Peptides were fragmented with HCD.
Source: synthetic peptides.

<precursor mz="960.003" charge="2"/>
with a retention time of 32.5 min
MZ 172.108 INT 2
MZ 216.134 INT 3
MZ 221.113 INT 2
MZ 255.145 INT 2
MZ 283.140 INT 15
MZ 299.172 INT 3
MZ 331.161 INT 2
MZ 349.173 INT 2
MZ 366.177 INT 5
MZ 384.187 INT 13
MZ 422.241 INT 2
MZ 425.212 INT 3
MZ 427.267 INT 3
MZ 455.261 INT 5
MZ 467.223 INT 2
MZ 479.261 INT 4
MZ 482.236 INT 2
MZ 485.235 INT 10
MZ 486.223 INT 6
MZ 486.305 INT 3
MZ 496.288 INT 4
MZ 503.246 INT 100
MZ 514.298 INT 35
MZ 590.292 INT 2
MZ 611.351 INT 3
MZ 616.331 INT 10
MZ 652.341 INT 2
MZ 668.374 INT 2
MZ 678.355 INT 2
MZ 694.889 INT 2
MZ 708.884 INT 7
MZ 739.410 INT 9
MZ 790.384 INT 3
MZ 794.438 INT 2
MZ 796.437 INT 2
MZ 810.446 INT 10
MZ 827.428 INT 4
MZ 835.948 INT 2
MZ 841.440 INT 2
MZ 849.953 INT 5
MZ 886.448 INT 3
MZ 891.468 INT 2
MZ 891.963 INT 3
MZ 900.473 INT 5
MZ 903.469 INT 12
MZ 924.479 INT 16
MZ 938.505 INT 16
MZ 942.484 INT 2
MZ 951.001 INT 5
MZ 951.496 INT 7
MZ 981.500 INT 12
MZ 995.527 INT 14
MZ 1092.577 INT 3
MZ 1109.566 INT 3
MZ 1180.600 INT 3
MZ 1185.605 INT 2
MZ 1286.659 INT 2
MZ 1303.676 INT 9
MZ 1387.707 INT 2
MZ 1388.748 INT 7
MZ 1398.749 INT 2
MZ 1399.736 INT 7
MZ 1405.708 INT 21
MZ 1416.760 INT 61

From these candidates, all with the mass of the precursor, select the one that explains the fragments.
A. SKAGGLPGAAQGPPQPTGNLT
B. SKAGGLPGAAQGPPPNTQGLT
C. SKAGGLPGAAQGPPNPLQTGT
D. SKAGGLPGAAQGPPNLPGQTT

Option D.

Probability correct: 99%
Labelled peaks: 216.134 [b2], 221.113 [y2], 283.140 [int QGP], 299.172 [int AGGL], 331.161 [y3-H2O], 349.173 [y3], 366.177 [int GPPN], 384.187 [b5-NH3], 422.241 [int PPNL], 425.212 [int PGAAQ], 479.261 [int PNLPG], 482.236 [int PGAAQG], 485.235 [y5-H2O], 486.223 [y5-NH3], 486.305 [a6], 496.288 [b6-H2O], 503.246 [y5], 514.298 [b6], 611.351 [b7], 616.331 [y6], 652.341 [b15++], 668.374 [b8], 708.884 [b16++], 739.410 [b9], 810.446 [b10], 827.428 [y8], 841.440 [b19-NH3++], 849.953 [b19++], 891.468 [b20-H2O++], 891.963 [b20-NH3++], 900.473 [b20++], 924.479 [y9], 938.505 [b11], 951.001 [p-H2O++], 951.496 [p-NH3++], 981.500 [y10], 995.527 [b12], 1092.577 [b13], 1109.566 [y11], 1180.600 [y12], 1286.659 [b15-NH3], 1303.676 [b15], 1387.707 [y15-H2O], 1398.749 [b16-H2O], 1399.736 [b16-NH3], 1405.708 [y15], 1416.760 [b16]